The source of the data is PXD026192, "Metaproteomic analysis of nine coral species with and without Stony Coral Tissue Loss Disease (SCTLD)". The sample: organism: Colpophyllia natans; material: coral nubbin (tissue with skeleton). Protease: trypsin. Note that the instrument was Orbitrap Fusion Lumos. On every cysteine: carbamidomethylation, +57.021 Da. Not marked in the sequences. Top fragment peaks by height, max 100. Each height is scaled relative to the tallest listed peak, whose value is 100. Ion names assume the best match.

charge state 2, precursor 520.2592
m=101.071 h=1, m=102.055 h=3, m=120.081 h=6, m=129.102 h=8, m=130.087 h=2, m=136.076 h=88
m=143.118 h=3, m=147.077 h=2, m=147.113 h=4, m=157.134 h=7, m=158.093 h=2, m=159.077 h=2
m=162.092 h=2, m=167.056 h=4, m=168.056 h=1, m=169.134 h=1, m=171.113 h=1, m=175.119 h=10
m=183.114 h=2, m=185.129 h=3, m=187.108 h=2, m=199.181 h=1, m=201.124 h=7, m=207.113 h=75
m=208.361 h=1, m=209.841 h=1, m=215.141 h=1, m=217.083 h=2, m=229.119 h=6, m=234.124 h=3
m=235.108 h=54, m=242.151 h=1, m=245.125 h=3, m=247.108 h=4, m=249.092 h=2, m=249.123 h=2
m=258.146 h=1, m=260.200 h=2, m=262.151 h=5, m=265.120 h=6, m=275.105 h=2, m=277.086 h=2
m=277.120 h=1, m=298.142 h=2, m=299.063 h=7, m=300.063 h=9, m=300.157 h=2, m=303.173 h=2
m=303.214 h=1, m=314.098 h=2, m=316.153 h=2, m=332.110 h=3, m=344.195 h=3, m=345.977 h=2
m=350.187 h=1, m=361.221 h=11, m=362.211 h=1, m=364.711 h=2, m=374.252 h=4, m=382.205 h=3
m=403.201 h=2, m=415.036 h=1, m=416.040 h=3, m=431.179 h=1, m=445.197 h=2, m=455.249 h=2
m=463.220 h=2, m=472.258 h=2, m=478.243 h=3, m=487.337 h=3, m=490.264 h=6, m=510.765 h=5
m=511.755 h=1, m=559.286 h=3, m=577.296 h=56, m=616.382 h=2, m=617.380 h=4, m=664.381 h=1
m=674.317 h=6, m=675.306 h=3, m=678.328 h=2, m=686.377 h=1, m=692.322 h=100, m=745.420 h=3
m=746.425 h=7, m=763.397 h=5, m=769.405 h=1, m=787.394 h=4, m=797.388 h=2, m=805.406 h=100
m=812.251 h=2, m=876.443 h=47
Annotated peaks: 102.055 is imm. E | 136.076 is imm. Y | 157.134 is int AI-28 | 158.093 is y1-17 | 175.119 is y1 | 185.129 is int AI | 187.108 is int VS | 201.124 is int ID-28 | 207.113 is a2 | 217.083 is int SE | 229.119 is int ID | 235.108 is b2 | 245.125 is y2-17 | 262.151 is y2 | 298.142 is int IDS-18 | 300.157 is int AID | 314.098 is int DSE-18 | 316.153 is int IDS | 332.110 is int DSE | 344.195 is y3-17 | 361.221 is y3 | 431.179 is int DSEV | 445.197 is int IDSE | 463.220 is b4 | 472.258 is y4-18 | 490.264 is y4 | 559.286 is y5-18 | 577.296 is y5 | 674.317 is y6-18 | 692.322 is y6 | 787.394 is y7-18 | 805.406 is y7 | 876.443 is y8
Candidate peptides: {"YAIDSEVSR": "99%"}
Modified residues: none | Formula: C44H70N12O17 | Calculated monoisotopic mass: 1038.4982 Da | Error: +5.4 ppm | Intensity explained: 80% | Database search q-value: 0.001